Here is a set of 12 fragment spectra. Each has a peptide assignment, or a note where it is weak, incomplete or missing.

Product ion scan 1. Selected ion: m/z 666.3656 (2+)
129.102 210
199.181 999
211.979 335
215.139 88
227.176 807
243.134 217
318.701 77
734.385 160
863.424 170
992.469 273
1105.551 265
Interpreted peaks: 734.385 is y6, 863.424 is y7, 992.469 is y8, 1105.551 is y9, 227.176 is b2, 129.102 is y1-H2O, 199.181 is a2, 215.139 is int. IE-CO, 243.134 is int. IE
Best match: LLIEEGC[+71.0371]DIKK
Probability: 90%

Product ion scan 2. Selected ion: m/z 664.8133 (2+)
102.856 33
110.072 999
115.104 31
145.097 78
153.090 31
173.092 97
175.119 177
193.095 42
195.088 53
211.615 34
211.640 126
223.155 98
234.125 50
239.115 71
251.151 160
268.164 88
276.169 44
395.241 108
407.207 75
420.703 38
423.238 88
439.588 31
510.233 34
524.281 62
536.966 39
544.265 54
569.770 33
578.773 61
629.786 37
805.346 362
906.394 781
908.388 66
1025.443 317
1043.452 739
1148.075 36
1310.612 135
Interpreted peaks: 175.119 is y1, 276.169 is y2, 407.207 is y3, 544.265 is y4, 805.346 is y6, 906.394 is y7, 1043.452 is y8, 578.773 is y9++, 173.092 is b2, 423.238 is b4, 524.281 is b5, 1025.443 is y8-H2O, 569.770 is y9-H2O++, 268.164 is b3-H2O, 145.097 is a2, 395.241 is a4, 223.155 is int. LH-CO, 239.115 is int. HT, 251.151 is int. LH, 110.072 is imm. H
Best match: ATLHTSC[+71.0371]HMTR
Probability: 90%

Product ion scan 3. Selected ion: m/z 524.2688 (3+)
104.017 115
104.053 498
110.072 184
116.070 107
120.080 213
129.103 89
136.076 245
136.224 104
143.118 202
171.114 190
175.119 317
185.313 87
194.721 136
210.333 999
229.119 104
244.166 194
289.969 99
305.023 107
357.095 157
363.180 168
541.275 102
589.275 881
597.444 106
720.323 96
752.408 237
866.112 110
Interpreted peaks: 175.119 is y1, 363.180 is y3, 589.275 is y5, 720.323 is y6, 752.408 is b7, 143.118 is int. VA-CO, 171.114 is int. VA, 104.053 is imm. M, 110.072 is imm. H
Best match: M(+15.99)LLHVAAVMPEGMR
Probability: 85%
Theoretical neutral mass: 1569.7830 Da
Precursor error: +1.0 ppm
Residues the ladder does not order: M1-A7, P10-E11, G12-M13

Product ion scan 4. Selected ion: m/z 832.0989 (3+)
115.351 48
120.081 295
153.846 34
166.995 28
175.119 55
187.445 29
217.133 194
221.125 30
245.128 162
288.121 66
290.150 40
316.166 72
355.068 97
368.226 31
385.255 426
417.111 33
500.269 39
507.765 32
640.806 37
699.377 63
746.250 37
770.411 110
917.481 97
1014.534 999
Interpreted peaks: 175.119 is y1, 385.255 is y3, 699.377 is y6, 770.411 is y7, 917.481 is y8, 1014.534 is y9, 507.765 is y9++, 290.150 is b3, 368.226 is y3-NH3, 217.133 is int. PF-CO, 245.128 is int. PF, 288.121 is int. TEG, 316.166 is int. PFA, 120.081 is imm. F
Best match: AAFTMGLFGITEGAIPFAAQDPLR
Probability: 90%
Theoretical neutral mass: 2493.2726 Da
Precursor error: +0.9 ppm
Residues the ladder does not order: A1-F3, T4-I15, A19-D21, P22-L23

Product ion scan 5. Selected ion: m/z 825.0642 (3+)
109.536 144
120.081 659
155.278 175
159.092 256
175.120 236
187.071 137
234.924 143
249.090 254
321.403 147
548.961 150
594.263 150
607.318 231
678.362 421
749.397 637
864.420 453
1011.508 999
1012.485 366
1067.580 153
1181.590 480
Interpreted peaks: 175.120 is y1, 607.318 is y5, 678.362 is y6, 749.397 is y7, 864.420 is y8, 1011.508 is y9, 1181.590 is y11, 249.090 is b2, 594.263 is b5, 187.071 is int. DA, 120.081 is imm. F
Best match: TM(+15.99)TLMNELNDLGIFDAATSMLR
Probability: 85%
Also possible: TMTLM(+15.99)NELNDLGIFDAATSMLR - 5%
Too few site-determining ions to place the modification firmly.
Theoretical neutral mass: 2472.1699 Da
Precursor error: +0.4 ppm
Residues the ladder does not order: T1-M2, T3-M5, N6-L11, G12-I13, T18-L21

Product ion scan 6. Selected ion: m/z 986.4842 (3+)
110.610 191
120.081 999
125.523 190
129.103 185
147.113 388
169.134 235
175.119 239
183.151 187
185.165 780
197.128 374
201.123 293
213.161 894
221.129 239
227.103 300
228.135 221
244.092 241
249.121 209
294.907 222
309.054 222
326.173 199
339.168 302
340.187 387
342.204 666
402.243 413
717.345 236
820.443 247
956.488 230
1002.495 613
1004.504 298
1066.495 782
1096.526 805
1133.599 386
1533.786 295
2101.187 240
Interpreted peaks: 175.119 is y1, 402.243 is y3, 820.443 is y7, 1066.495 is y9, 213.161 is b2, 342.204 is b3, 956.488 is b9, 185.165 is a2, 228.135 is int. VQ, 244.092 is int. NE, 120.081 is imm. F
Best match: LVEVQQTSAMLTTFNEVDMTAVM(+15.99)NLR
Probability: 85%
Also possible: LVEVQQTSAMLTTFNEVDM(+15.99)TAVMNLR - 5%
Too few site-determining ions to place the modification firmly.
Theoretical neutral mass: 2956.4344 Da
Precursor error: -1.2 ppm
Residues the ladder does not order: L1-V2, V4-A9, M10-V17, D18-M19, T20-M23, N24-L25

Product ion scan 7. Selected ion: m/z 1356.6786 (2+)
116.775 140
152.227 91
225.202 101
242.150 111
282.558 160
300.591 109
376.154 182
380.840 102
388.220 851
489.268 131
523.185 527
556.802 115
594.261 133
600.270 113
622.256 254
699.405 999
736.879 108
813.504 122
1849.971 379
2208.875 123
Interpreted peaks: 388.220 is y4, 489.268 is y5, 699.405 is y7, 1849.971 is y17, 242.150 is b2, 600.270 is b5-NH3, 376.154 is int. PDY, 523.185 is int. PDYM(+15.99), 622.256 is int. PDYM(+15.99)V
Best match: QLPDYM(+15.99)VPAYFTEVTEIPLTPSGK
Probability: 60%

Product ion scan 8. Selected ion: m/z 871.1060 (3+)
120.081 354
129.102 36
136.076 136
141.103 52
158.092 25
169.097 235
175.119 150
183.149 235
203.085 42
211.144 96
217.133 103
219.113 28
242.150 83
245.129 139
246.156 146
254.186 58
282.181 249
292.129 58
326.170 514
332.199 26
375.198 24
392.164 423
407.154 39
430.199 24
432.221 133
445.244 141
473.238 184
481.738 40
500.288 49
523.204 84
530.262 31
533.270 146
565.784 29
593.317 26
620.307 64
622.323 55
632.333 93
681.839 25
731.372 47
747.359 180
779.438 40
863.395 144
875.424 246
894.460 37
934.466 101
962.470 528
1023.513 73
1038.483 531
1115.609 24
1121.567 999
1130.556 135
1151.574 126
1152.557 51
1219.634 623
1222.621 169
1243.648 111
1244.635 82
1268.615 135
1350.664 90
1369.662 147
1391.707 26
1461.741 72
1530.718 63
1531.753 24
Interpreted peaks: none
Best match: no confident match

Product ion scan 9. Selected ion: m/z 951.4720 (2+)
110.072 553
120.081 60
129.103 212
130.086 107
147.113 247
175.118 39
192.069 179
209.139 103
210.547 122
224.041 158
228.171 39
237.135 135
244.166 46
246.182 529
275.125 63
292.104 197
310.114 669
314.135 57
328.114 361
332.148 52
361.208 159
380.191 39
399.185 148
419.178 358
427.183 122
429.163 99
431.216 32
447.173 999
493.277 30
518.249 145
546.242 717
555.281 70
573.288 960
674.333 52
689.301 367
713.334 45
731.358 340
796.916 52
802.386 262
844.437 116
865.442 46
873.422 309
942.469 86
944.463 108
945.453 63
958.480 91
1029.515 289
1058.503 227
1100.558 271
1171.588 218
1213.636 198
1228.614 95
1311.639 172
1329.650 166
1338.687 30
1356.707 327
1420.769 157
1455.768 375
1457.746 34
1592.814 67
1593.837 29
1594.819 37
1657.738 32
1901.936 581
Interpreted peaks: none
Best match: not identified

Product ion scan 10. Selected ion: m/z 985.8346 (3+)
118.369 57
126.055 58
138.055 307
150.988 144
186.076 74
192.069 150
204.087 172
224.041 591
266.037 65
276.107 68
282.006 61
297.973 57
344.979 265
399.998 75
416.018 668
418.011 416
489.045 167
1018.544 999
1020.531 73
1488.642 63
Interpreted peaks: none
Best match: unknown

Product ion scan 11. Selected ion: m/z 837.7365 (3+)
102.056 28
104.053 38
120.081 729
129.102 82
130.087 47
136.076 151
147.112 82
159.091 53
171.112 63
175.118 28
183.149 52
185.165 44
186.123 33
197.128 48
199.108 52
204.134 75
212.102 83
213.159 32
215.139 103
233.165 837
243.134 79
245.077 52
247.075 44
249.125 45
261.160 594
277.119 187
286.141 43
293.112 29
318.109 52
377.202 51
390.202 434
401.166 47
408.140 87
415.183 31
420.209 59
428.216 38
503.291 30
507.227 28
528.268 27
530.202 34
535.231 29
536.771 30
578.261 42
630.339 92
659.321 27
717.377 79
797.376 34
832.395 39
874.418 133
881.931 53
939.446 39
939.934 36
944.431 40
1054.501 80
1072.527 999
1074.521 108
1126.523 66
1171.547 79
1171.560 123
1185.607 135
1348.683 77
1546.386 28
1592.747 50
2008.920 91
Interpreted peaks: none
Best match: no confident match

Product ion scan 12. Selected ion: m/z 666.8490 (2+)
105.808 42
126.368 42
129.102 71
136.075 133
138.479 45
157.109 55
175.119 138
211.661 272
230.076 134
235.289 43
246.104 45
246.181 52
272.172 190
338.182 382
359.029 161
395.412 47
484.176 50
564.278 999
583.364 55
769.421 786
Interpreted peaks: 175.119 is y1, 338.182 is y2, 157.109 is y1-H2O, 136.075 is imm. Y
Best match: KNPAHYQRYR
Probability: 60%

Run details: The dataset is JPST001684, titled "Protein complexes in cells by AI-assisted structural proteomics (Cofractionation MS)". Sample: Bacillus subtilis subsp. subtilis str. 168. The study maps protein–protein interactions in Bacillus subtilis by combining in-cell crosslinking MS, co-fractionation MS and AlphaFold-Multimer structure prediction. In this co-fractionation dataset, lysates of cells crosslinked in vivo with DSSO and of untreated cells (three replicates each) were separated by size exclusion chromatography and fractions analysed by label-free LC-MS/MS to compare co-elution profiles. B. subtilis 168 cells crosslinked in cell with DSSO or untreated, lysed, native size-exclusion co-fractionation, trypsin digestion, C18 cleanup; label-free LC-MS/MS on Q Exactive HF with Ultimate 3000, 90 min gradient; MaxQuant peak lists. Proteins were digested with trypsin.